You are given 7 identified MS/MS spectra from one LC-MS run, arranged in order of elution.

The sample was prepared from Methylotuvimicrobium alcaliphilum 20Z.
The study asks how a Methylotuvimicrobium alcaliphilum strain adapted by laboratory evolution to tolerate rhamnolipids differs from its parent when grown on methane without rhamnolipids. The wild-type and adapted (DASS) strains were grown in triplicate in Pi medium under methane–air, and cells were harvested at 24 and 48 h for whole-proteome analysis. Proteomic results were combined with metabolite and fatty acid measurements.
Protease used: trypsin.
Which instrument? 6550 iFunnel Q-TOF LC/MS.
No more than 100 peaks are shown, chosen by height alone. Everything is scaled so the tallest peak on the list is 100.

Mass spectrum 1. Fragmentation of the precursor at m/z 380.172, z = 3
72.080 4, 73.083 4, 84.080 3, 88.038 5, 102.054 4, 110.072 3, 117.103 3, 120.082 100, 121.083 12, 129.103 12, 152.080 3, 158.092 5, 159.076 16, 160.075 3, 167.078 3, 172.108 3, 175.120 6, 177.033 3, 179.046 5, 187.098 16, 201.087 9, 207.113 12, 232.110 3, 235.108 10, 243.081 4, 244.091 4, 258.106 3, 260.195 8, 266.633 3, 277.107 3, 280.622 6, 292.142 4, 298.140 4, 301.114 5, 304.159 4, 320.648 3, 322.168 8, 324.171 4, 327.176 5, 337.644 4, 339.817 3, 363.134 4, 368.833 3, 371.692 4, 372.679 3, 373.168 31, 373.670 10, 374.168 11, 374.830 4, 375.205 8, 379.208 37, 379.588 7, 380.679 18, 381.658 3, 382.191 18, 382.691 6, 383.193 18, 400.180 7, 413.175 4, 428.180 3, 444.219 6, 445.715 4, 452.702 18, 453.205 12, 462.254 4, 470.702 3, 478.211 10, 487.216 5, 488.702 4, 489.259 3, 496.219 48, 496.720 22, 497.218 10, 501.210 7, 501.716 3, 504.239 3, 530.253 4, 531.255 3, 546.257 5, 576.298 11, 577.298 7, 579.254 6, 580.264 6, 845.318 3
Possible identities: {"FSSTHTDSEK": "85%"}
PTMs: none
Formula: C47H71N13O20
Calculated monoisotopic mass: 1137.4938 Da
Explained intensity: 42%
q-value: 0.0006
Taxon: Methylotuvimicrobium alcaliphilum
Measured neutral mass: 1137.494 Da
Interpreted peaks:
84.080 imm K-NH3
88.038 imm D
102.054 imm E
110.072 imm H
120.082 imm F
121.083 imm F isotope
129.103 y1-H2O
207.113 a2
235.108 b2
280.622 b5++
400.180 y7-H2O++
413.175 int. SSTH
452.702 y8++
453.205 y8++ isotope
478.211 y4
487.216 y9-H2O++
496.219 y9++
496.720 y9++ isotope
497.218 y9++ 2nd isotope
579.254 y5

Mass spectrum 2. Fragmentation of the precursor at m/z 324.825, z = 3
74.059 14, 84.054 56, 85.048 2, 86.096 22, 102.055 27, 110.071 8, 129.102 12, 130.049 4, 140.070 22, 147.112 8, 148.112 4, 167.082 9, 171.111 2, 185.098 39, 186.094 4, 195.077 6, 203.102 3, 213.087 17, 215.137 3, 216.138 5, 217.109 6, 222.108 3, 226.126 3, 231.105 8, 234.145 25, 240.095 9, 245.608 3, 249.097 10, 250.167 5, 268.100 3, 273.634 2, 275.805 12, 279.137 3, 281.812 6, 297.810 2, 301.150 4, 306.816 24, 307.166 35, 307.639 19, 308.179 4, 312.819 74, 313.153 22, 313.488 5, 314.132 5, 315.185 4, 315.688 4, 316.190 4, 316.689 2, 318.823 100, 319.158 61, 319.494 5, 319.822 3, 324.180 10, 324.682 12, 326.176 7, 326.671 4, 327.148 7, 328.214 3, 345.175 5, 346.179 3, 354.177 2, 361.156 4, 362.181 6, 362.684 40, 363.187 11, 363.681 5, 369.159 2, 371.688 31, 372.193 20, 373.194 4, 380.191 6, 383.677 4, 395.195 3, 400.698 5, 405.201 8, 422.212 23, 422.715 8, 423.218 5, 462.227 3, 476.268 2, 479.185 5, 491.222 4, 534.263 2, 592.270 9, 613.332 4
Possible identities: {"ETEHLESK": "99%"}
PTMs: none
Formula: C40H65N11O17
Calculated monoisotopic mass: 971.4560 Da
Explained intensity: 54%
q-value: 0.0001
Taxon: Methylotuvimicrobium alcaliphilum
Measured neutral mass: 971.453 Da
Interpreted peaks:
74.059 y1++
86.096 imm L/I
102.055 a1
110.071 imm H
129.102 y1-H2O
147.112 y1
203.102 a2
213.087 b2-H2O
234.145 y2
240.095 b4-H2O++
249.097 b4++
281.812 y7+++
307.166 y5++
318.823 prec-H2O+++
319.158 prec-H2O+++ isotope
319.494 prec-H2O+++ 2nd isotope
345.175 y3-H2O
361.156 b6-H2O++
362.181 int. EHL-H2O
362.684 y6-H2O++
363.187 y6-H2O++ isotope
371.688 y6++
372.193 y6++ isotope
380.191 int. EHL
422.212 y7++
422.715 y7++ isotope
423.218 y7++ 2nd isotope
476.268 y4
479.185 b4-H2O
592.270 b5-H2O
613.332 y5

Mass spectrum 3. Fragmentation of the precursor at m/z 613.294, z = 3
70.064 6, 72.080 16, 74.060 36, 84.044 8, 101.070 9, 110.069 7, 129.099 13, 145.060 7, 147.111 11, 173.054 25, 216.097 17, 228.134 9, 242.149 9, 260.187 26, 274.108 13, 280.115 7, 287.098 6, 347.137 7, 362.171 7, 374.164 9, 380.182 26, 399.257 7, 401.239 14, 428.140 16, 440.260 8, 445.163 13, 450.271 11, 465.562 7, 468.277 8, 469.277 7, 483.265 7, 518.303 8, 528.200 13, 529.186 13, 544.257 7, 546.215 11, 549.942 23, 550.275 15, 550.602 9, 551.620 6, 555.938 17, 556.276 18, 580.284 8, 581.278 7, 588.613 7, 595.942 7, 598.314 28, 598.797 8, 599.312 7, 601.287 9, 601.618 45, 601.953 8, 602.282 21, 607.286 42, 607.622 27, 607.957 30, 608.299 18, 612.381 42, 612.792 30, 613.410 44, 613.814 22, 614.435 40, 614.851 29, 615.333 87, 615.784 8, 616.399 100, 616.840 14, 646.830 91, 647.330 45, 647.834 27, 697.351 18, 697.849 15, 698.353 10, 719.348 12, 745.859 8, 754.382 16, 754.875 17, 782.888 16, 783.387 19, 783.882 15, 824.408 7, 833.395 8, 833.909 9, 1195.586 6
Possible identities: {"GDTGNTPPEHLSDEAAVK": "90%"}
PTMs: none
Formula: C76H120N22O31
Calculated monoisotopic mass: 1836.8490 Da
Explained intensity: 42%
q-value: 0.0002
Taxon: Methylotuvimicrobium alcaliphilum
Measured neutral mass: 1836.860 Da
Interpreted peaks:
70.064 imm P
72.080 imm V
74.060 y1++
84.044 imm E-H2O
110.069 imm H
145.060 a2
147.111 y1
173.054 b2
242.149 int. AAV
274.108 b3
374.164 int. TGNT
428.140 b5-NH3
445.163 b5
528.200 b6-H2O
529.186 b6-NH3
546.215 b6
555.938 y16+++
556.276 y16+++ isotope
607.286 prec-H2O+++
607.622 prec-H2O+++ isotope
607.957 prec-H2O+++ 2nd isotope
646.830 y12++
647.330 y12++ isotope
647.834 y12++ 2nd isotope
697.351 y13++
697.849 y13++ isotope
698.353 y13++ 2nd isotope
719.348 y7
745.859 y14-NH3++
754.382 y14++
782.888 y15++
783.387 y15++ isotope
824.408 y16-H2O++
833.395 y16++
1195.586 y11

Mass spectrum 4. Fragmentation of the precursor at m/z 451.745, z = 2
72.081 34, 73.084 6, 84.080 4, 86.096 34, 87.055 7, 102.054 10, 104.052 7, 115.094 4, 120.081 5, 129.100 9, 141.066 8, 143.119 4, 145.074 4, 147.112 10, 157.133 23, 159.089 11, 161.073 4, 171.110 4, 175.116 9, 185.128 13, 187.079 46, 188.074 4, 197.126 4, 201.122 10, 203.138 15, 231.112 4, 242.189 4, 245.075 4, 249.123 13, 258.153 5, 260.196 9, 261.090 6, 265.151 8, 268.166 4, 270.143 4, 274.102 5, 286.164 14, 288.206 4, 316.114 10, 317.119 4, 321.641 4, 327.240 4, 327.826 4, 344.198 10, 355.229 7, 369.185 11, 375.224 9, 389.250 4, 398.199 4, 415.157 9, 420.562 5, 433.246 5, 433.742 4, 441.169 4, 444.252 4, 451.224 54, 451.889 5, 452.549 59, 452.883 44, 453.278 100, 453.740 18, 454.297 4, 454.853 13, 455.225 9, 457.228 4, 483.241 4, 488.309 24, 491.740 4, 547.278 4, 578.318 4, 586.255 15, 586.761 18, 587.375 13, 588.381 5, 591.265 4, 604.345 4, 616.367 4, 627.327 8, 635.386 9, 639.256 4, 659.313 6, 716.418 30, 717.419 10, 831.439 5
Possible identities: {"ADEVLDLK": "99%"}
PTMs: none
Formula: C39H67N9O15
Calculated monoisotopic mass: 901.4757 Da
Explained intensity: 23%
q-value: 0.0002
Taxon: Methylotuvimicrobium alcaliphilum
Measured neutral mass: 901.475 Da
Interpreted peaks:
72.081 imm V
73.084 imm V isotope
84.080 imm K-NH3
86.096 imm L/I
102.054 imm E
147.112 y1
260.196 y2
316.114 b3
317.119 b3 isotope
375.224 y3
457.228 int. DEVL
488.309 y4
587.375 y5
588.381 y5 isotope
716.418 y6
717.419 y6 isotope
831.439 y7

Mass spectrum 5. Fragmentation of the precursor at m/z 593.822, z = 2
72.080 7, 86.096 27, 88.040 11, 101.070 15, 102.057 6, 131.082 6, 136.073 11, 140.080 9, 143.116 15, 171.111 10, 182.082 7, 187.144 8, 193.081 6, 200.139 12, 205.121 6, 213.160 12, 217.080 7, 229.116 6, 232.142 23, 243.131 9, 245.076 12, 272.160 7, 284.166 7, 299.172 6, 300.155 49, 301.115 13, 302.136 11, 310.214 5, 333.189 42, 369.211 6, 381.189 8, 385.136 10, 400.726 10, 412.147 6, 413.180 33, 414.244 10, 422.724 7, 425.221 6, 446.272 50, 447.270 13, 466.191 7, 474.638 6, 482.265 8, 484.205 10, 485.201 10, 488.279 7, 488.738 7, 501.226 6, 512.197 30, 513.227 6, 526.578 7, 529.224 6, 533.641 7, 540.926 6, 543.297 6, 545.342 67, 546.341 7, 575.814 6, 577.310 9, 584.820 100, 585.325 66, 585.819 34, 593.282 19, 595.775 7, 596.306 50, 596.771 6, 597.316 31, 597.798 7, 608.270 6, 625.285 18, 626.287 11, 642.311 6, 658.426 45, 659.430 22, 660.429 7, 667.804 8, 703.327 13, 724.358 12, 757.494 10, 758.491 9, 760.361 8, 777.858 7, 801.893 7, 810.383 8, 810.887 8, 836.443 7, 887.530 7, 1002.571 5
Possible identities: {"QGDEVIVLTGR": "99%"}
PTMs: none
Formula: C50H87N15O18
Calculated monoisotopic mass: 1185.6354 Da
Explained intensity: 50%
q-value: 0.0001
Taxon: Methylotuvimicrobium alcaliphilum
Measured neutral mass: 1185.629 Da
Interpreted peaks:
72.080 imm V
86.096 imm L/I
88.040 imm D
101.070 a1
213.160 int. VI
217.080 int. DE-CO
232.142 y2
245.076 int. DE
272.160 int. LTG
301.115 b3
333.189 y3
412.147 b4-H2O
446.272 y4
512.197 b5-NH3
529.224 b5
545.342 y5
546.341 y5 isotope
584.820 prec-H2O++
585.325 prec-H2O++ isotope
625.285 b6-NH3
626.287 b6-NH3 isotope
642.311 b6
658.426 y6
659.430 y6 isotope
660.429 y6 2nd isotope
724.358 b7-NH3
757.494 y7
758.491 y7 isotope

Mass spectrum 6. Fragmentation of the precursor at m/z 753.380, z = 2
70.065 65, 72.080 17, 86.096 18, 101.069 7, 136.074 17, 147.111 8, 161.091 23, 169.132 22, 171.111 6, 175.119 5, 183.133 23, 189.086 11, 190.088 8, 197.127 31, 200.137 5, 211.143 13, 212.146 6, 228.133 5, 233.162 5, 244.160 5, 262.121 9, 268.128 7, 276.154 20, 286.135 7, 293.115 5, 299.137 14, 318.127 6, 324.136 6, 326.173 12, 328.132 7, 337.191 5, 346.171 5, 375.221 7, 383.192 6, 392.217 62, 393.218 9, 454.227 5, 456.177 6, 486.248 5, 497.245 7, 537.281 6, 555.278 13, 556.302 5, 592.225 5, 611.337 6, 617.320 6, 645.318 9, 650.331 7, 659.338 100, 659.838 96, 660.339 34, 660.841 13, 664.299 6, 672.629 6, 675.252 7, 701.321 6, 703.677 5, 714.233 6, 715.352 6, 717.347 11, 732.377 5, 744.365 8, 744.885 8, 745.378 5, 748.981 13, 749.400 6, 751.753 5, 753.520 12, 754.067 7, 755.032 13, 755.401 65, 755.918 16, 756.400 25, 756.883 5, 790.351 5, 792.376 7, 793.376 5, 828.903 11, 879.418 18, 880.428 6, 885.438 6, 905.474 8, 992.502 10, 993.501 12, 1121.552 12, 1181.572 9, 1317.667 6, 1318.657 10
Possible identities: {"STPVELDFNQVEK": "90%"}
PTMs: none
Formula: C66H104N16O24
Calculated monoisotopic mass: 1504.7409 Da
Explained intensity: 44%
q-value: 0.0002
Taxon: Methylotuvimicrobium alcaliphilum
Measured neutral mass: 1504.745 Da
Interpreted peaks:
70.065 imm P
72.080 imm V
86.096 imm L/I
101.069 imm Q
147.111 y1
161.091 a2
189.086 b2
268.128 b3-H2O
276.154 y2
286.135 b3
375.221 y3
486.248 y4-NH3
617.320 y5
650.331 y11-H2O++
659.338 y11++
659.838 y11++ isotope
660.339 y11++ 2nd isotope
660.841 y11++ 3rd isotope
744.365 prec-H2O++
879.418 y7
880.428 y7 isotope
992.502 y8
993.501 y8 isotope
1121.552 y9
1317.667 y11

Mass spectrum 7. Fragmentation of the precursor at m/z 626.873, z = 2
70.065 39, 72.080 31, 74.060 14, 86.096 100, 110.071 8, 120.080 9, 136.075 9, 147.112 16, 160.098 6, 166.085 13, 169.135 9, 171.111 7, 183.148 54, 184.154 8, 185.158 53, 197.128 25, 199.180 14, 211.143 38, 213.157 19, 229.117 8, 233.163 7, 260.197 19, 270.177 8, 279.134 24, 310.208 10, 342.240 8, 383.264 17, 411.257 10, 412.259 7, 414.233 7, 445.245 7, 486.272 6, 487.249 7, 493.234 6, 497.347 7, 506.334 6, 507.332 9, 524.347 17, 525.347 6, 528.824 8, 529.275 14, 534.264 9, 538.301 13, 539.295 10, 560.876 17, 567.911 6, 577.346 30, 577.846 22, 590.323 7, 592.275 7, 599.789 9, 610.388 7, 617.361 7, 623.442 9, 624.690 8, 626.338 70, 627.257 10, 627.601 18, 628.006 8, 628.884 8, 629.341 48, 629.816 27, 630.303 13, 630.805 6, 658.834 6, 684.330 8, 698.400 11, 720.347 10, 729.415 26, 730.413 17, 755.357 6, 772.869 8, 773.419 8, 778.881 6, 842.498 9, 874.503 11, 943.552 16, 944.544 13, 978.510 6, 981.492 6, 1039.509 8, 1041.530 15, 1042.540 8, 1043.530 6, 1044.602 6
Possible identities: {"VPITLPSGIDIK": "90%"}
PTMs: none
Formula: C58H101N13O17
Calculated monoisotopic mass: 1251.7438 Da
Explained intensity: 35%
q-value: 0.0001
Taxon: Methylotuvimicrobium alcaliphilum
Measured neutral mass: 1251.731 Da
Interpreted peaks:
70.065 imm P
72.080 imm V
74.060 imm T
86.096 imm L/I
147.112 y1
169.135 a2
197.128 b2
260.197 y2
310.208 b3
383.264 a4
411.257 b4
506.334 b5-H2O
524.347 b5
525.347 b5 isotope
528.824 y10++
577.346 y11++
577.846 y11++ isotope
729.415 y7
730.413 y7 isotope
842.498 y8
943.552 y9